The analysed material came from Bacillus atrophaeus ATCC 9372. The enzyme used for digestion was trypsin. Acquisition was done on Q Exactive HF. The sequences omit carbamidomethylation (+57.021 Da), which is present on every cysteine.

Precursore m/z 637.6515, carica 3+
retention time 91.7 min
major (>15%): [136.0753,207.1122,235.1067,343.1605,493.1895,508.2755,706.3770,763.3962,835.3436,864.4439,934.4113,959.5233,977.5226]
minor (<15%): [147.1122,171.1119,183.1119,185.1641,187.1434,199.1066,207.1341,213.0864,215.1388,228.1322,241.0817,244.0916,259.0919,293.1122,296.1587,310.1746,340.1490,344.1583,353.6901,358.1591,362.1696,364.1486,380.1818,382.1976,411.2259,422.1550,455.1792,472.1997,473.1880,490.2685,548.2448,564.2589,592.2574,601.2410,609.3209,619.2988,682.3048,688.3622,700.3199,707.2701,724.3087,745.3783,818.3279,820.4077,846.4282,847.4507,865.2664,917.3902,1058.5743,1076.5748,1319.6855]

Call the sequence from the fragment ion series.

The 3+ precursor at m/z 637.6515 corresponds to a neutral mass of 1909.933 Da.

y ladder from the C-terminus, baseline water + proton = 19.018:
y1 147.1122: +128.0944 = K
y2 310.1746: +163.0624 = Y
y3 411.2259: +101.0513 = T
y4 508.2755: +97.0496 = P
y5 609.3209: +101.0454 = T
y6 706.3770: +97.0561 = P
y7 763.3962: +57.0192 = G
y8 864.4439: +101.0477 = T
y9 977.5226: +113.0787 = L/I
y(n) 1319.6855: +342.1629 = a gap, perhaps R + W
Final y -> MH+: 591.25 = a gap of unknown composition

b ions in order from the N-terminus, measured from a proton (1.007):
b2 235.1067: +234.0994 = a gap, perhaps A + Y, or F + S, or H + P
b3 364.1486: +129.0419 = E
b4 493.1895: +129.0409 = E
b5 592.2574: +99.0679 = V
b7 835.3436: +243.0862 = a gap, perhaps D + Q, or E + N, or G + W
b8 934.4113: +99.0677 = V

These singly charged ions give only part of the sequence: [234.0994 Da]EEV[243.0862 Da]VLTGPTPTYK. I and L are not distinguished.

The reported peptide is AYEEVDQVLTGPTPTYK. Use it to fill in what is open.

AY weighs 234.100, for the gap of 234.0994.
DQ weighs 243.086, for the gap of 243.0862.
Peptide mass: 1909.931 Da (calculated).

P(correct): 0.99
What each peak is: imm(Y) (136.0753), y1 (147.1122), int PT-CO (171.1119), int LT-CO (187.1434), int PT (199.1066), a2 (207.1122), int LT (215.1388), int QV (228.1322), b2 (235.1067), int EE-H2O (241.0817), int DQ (244.0916), int EE (259.0919), int YE (293.1122), y5-H2O 2+ (296.1587), y2 (310.1746), int EEV-H2O (340.1490), int VDQ (343.1605), int PTY-H2O (344.1583), y6 2+ (353.6901), int EEV (358.1591), int PTY (362.1696), b3 (364.1486), y7 2+ (382.1976), y3 (411.2259), int YEE (422.1550), int EVDQ (472.1997), int EEVD (473.1880), y4-H2O (490.2685), b4 (493.1895), y4 (508.2755), b5 (592.2574), y5 (609.3209), y6-H2O (688.3622), y6 (706.3770), y7-H2O (745.3783), y7 (763.3962), b7 (835.3436), y8-H2O (846.4282), y8 (864.4439), b8-NH3 (917.3902), b8 (934.4113), y9-H2O (959.5233), y9 (977.5226), y10-H2O (1058.5743), y12 (1319.6855)